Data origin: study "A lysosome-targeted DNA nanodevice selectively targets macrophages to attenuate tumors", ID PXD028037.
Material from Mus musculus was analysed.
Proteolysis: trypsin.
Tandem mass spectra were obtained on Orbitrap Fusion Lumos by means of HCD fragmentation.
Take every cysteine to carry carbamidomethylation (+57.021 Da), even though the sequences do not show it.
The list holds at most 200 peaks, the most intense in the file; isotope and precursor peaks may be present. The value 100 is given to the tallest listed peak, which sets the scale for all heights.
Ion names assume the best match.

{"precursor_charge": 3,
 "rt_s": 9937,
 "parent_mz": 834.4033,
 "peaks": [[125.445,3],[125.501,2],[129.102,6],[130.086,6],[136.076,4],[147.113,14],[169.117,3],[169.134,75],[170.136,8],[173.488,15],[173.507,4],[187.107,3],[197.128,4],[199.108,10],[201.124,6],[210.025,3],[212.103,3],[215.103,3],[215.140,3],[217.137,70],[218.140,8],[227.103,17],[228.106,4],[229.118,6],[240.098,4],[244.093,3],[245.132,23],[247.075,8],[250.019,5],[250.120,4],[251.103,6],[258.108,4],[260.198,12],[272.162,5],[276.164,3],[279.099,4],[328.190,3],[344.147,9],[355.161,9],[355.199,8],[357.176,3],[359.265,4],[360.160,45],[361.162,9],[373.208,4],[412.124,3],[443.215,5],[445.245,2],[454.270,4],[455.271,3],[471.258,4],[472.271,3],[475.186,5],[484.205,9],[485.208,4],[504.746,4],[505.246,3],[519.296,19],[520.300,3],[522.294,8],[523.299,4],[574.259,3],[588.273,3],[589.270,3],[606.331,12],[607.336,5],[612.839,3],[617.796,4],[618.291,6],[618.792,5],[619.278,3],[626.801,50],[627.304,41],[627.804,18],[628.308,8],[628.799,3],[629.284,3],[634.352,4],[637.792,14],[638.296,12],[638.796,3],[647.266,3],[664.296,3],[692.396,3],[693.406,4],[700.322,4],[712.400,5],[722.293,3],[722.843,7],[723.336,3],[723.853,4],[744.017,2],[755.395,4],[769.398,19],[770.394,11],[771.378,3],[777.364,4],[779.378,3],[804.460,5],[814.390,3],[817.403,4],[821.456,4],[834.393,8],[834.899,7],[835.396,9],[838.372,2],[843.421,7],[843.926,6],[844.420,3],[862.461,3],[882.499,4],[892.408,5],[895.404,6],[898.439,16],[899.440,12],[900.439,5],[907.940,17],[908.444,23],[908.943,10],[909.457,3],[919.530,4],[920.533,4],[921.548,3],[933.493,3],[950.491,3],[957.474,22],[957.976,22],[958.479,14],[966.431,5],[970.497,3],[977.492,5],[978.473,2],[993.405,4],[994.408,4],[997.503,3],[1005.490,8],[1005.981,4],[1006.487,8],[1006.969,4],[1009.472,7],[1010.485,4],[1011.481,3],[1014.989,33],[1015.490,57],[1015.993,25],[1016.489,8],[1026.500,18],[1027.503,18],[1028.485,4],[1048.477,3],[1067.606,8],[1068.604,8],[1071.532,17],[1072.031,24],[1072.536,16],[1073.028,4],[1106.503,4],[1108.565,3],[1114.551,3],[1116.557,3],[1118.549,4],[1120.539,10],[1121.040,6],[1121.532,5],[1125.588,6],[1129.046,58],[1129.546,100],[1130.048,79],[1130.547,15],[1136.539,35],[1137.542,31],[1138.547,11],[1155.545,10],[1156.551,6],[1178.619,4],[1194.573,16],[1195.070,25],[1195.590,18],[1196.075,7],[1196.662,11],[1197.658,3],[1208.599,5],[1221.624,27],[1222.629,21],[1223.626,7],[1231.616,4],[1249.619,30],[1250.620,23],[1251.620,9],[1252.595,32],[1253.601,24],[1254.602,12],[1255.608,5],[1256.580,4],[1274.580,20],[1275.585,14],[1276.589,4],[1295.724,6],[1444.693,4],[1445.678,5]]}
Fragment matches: none
Potential peptides: unknown
Observed mass: 2500.188 Da